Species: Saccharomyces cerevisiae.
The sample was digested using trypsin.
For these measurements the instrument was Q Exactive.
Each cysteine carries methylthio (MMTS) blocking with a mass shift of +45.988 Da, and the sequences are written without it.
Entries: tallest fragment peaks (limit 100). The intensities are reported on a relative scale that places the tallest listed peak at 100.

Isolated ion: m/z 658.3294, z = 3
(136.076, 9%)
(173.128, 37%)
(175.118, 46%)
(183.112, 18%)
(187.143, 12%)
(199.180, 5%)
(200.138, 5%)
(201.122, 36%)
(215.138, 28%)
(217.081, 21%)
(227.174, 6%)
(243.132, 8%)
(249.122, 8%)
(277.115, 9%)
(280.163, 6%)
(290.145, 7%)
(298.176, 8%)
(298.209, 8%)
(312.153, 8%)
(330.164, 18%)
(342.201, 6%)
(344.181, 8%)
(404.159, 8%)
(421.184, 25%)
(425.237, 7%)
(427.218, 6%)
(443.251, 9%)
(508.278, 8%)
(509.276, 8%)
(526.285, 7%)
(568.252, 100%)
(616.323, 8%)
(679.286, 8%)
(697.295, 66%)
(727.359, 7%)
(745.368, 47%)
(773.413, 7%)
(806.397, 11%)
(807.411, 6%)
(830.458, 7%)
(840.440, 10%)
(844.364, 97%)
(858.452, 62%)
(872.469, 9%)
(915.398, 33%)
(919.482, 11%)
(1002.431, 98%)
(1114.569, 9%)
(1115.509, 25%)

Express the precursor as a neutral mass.
It is 1971.966 Da, since (m/z − 1.00728) × 3 gives that value.

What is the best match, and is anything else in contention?
- AKSELSEILSAFEFMDR (confidence 99%)

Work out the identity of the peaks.
  568.252 y4
  1002.431 y8
  844.364 y6
  697.295 y5
  858.452 b8
  745.368 b7
  175.118 y1
  173.128 int(LS-CO)
  201.122 int(LS)
  915.398 y7
  215.138 int(EL-CO)
  1115.509 y9
  421.184 y3
  217.081 int(SE)
  183.112 b2-NH3
  330.164 int(SEL)
  840.440 b8-H2O
  443.251 int(LSEI)
  277.115 int(FE)
  243.132 int(EL)
  312.153 int(SEL-H2O)
  679.286 y5-H2O
  404.159 y3-NH3
  249.122 int(FE-CO)
  616.323 b6
  290.145 y2
  830.458 a8
  727.359 b7-H2O
  227.174 int(IL)
  199.180 int(IL-CO)
  200.138 b2

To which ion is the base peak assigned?
m/z 568.252: y4, the last 4 residues (FMDR), charge 1+.